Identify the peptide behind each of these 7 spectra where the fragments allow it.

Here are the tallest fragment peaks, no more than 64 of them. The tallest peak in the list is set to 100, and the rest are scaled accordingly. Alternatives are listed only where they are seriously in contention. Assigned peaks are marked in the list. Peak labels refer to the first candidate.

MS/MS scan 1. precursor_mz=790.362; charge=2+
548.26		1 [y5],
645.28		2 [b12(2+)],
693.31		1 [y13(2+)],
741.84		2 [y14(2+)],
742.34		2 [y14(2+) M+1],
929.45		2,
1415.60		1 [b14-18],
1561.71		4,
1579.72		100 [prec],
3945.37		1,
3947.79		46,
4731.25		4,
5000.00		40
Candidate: PPGPEAC[Carbamidomethyl]SVHQEGSK
Est. probability: 90%
Calculated monoisotopic mass: 1578.7097 Da
Explained intensity: 53%
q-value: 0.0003
Species: Mus musculus
Neutral mass: 1578.709 Da
Residues whose order the peaks leave open: G3-H10, Q11-E12, G13-K15

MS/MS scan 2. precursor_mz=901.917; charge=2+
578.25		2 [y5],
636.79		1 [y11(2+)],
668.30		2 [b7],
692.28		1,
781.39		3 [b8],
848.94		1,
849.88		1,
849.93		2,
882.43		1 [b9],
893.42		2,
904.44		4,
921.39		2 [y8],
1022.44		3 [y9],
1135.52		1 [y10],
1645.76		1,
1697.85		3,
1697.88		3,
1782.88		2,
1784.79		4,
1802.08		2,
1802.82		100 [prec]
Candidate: ASGSDLHLTDIDSDSNR
Est. probability: 90%
Calculated monoisotopic mass: 1801.8078 Da
Explained intensity: 82%
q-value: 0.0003
Species: Mus musculus
Neutral mass: 1801.819 Da
Residues whose order the peaks leave open: A1-L6, D10-D12, S13-R17

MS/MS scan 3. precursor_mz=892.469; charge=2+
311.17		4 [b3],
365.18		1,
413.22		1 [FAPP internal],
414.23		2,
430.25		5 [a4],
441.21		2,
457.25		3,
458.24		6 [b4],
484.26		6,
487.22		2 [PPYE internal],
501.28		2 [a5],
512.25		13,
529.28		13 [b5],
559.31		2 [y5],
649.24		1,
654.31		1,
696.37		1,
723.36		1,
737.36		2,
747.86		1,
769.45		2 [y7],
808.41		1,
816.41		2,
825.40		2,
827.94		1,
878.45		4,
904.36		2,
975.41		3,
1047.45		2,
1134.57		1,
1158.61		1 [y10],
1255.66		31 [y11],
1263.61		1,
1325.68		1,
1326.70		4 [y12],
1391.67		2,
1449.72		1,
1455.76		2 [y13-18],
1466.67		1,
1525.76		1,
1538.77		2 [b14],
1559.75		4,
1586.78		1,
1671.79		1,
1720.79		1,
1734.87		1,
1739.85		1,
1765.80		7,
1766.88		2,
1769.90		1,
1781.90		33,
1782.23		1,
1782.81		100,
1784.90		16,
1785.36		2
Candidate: [Carbamidomethyl]-GPVFAPPYEPLPESVK
Est. probability: 35%
Competing matches: anything else - 65%
Neutral mass: 1782.923 Da

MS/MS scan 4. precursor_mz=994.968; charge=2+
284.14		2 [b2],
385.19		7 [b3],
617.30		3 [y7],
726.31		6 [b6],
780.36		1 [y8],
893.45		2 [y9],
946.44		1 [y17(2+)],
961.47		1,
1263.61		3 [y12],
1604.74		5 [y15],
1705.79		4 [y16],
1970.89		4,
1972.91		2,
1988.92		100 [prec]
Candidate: PWTPEDPWSLYGPSSGGR
Est. probability: 90%
Calculated monoisotopic mass: 1987.9064 Da
Explained intensity: 95%
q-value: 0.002
Species: Mus musculus
Neutral mass: 1987.921 Da
Residues whose order the peaks leave open: P4-D6, P7-S9, G12-R18

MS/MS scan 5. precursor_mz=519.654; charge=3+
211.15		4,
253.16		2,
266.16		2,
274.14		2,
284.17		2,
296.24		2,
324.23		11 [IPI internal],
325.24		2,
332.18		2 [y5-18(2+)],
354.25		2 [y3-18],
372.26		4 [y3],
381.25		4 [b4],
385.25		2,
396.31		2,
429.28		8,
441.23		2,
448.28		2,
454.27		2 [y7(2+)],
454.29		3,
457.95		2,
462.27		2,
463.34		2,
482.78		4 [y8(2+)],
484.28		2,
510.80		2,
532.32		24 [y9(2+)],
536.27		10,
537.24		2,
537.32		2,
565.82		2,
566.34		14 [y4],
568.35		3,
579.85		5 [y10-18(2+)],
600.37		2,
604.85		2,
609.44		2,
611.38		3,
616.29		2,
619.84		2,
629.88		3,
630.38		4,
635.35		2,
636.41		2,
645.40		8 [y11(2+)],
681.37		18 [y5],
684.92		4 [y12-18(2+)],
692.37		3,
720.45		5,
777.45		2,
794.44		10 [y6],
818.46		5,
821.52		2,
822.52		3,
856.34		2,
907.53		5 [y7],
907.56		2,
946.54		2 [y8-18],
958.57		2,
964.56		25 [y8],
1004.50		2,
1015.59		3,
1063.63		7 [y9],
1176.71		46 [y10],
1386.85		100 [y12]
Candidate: GIPILVGLLDH[Carbamidomethyl]PKK
Est. probability: 60%
Competing matches: GIPILVGLLDHPK[Carbamidomethyl]K - 10%; anything else - 30%
The peaks do not settle the modification site.
Neutral mass: 1555.940 Da

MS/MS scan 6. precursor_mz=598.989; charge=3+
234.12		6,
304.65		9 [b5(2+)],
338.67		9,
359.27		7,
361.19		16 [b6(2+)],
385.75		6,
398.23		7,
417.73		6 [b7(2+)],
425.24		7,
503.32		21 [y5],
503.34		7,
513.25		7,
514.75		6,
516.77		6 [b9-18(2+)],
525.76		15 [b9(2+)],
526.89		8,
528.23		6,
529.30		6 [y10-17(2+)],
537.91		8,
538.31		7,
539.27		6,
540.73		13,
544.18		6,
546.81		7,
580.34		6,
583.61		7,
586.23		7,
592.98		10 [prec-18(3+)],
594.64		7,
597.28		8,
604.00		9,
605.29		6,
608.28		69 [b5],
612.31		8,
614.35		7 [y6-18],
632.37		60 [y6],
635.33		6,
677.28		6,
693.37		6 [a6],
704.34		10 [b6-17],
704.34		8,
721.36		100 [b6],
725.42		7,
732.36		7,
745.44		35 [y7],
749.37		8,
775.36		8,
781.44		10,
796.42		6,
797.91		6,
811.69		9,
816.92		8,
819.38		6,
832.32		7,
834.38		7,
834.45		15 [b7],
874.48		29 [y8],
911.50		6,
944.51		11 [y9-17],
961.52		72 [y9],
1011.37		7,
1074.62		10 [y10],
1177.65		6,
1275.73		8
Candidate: LHN[Deamidated]NQLISELEGSVIK
Est. probability: 45%
Competing matches: LHNN[Deamidated]QLISELEGSVIK - 40%; anything else - 15%
The peaks do not settle the modification site.
Species: Mus musculus
Neutral mass: 1793.945 Da

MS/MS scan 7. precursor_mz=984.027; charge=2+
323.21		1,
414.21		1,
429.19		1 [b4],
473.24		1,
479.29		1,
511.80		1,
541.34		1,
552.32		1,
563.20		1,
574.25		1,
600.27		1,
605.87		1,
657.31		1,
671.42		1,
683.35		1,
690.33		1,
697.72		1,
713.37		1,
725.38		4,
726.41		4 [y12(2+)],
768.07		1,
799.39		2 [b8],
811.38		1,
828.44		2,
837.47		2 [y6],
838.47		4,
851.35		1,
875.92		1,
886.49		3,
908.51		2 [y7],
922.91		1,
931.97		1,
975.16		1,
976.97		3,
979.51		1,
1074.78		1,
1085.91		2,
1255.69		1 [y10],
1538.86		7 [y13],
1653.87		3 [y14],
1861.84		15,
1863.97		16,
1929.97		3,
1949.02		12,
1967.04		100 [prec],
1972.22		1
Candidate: EAIDSPVSFLALH[Carbamidomethyl]NQIR
Est. probability: 35%
Competing matches: anything else - 65%
Neutral mass: 1966.039 Da

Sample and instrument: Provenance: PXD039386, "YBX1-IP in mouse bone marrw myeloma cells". The biological material was derived from Mus musculus. Proteins interacting with YBX1 were immunoprecipitated from total lysate of mouse bone marrow myeloma cells using a YBX1 antibody and identified by mass spectrometry. Sample conditions: material: bone marrow myeloma cells; treatment: immunoprecipitation with anti-YBX1 antibody; extract: YBX1 immunoprecipitate, in-gel trypsin digest. The enzyme used for digestion was trypsin. Instrument and fragmentation method: Q Exactive HF, CID.